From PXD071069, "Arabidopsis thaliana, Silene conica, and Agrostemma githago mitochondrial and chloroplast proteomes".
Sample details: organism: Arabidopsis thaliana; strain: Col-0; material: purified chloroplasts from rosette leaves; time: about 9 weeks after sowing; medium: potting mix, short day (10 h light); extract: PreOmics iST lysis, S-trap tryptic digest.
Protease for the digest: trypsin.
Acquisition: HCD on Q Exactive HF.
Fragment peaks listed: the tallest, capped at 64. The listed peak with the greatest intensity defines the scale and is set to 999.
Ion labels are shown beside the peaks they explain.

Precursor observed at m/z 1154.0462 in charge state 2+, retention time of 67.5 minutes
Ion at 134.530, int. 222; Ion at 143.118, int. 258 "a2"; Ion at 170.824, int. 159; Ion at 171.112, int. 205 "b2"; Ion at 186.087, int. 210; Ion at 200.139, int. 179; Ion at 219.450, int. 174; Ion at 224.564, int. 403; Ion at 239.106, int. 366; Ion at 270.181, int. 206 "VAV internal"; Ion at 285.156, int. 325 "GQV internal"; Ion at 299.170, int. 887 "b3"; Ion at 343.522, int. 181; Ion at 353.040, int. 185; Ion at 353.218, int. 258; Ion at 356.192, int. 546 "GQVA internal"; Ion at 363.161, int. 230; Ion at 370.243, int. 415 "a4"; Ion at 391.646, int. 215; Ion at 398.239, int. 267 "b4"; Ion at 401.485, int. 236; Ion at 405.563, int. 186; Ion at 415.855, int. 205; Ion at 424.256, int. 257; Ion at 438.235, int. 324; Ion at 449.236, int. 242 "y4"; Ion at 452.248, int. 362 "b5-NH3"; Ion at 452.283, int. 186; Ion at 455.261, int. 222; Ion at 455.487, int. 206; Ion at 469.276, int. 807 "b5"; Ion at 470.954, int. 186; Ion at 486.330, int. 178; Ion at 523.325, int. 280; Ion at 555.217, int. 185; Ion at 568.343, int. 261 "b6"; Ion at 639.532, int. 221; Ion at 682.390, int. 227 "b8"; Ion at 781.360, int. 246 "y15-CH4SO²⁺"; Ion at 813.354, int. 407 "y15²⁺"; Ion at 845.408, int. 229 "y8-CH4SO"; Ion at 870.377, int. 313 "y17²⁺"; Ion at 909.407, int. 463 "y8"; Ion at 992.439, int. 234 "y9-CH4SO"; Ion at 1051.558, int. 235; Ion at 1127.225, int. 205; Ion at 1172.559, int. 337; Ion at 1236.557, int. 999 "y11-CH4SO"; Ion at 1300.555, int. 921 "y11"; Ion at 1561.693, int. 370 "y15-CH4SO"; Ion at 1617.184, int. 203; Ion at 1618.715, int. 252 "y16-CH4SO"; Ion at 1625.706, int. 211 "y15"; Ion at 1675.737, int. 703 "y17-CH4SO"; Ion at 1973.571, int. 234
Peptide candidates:
#1 IGQVAVGGPGGNPFM(ox)GQQM(ox)SSQK: 90%
Mods: oxidation on M15 and oxidation on M19; Monoisotopic mass: 2306.0784 Da; Precursor error: -0.2 ppm; Share of listed intensity explained: 60%; Precursor neutral mass: 2306.078 Da